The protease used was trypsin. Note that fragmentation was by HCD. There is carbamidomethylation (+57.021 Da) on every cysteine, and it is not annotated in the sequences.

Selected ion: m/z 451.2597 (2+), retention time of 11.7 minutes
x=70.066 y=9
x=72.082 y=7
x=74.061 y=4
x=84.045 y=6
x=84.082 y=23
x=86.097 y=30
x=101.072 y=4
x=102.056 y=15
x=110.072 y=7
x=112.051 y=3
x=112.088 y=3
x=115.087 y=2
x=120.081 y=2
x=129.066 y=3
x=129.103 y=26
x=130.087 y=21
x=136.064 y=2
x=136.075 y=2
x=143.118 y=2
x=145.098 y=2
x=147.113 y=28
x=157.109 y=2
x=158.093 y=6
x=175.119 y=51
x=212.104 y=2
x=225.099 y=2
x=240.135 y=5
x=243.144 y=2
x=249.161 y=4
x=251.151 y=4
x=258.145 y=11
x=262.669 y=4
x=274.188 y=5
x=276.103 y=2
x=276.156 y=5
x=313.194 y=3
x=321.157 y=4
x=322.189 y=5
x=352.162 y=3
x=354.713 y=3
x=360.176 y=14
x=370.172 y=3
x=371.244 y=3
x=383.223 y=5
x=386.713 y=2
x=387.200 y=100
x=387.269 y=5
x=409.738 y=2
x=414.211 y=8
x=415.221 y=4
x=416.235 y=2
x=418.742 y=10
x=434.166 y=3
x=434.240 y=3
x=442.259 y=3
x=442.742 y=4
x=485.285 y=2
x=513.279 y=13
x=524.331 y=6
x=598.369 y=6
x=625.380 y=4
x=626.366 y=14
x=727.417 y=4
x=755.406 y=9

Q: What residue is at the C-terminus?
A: K (lysine).

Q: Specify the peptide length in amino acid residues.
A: Its length is 7 residues.

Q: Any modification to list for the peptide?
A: No reportable modification.

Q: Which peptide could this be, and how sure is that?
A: RQEVLEK (confidence 0.95)

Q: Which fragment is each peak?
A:
  147.113 y1
  276.156 y2
  414.211 b3
  513.279 b4
  626.366 b5
  755.406 b6
  129.103 y1-H2O
  130.087 y1-NH3
  258.145 y2-H2O
  485.285 a4
  598.369 a5
  727.417 a6
  442.259 prec-H2O++
  442.742 prec-NH3++
  72.082 immonium V
  84.045 immonium E-H2O
  84.082 immonium K-NH3
  86.097 immonium L/I
  101.072 immonium Q
  102.056 immonium E
  112.088 immonium R-NH3